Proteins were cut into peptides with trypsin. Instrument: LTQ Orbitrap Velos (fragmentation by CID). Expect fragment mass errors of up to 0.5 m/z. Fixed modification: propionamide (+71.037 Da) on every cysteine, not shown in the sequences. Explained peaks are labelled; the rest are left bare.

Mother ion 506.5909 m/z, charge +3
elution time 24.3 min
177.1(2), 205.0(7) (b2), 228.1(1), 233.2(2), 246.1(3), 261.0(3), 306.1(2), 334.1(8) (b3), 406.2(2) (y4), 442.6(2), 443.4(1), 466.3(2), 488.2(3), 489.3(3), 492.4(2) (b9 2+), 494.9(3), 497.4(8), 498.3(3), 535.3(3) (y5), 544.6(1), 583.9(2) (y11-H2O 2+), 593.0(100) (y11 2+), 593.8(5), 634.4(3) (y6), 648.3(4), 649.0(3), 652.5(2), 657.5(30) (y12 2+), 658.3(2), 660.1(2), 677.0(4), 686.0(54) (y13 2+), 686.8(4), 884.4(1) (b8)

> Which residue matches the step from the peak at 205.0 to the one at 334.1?
Difference 129.1, in line with glutamate (E) (residue mass 129.0).

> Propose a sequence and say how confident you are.
FGEPRPAEVETGTK
Match probability: 99%

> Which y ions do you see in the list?
y4, y5, y6, y11, y12 and y13.

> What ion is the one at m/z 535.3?
The ion at m/z 535.3 is y5, corresponding to the last 5 residues (ETGTK), charge 1+.

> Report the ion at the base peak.
m/z 593.0 is y11 2+: the last 11 residues (PRPAEVETGTK), charge 2+.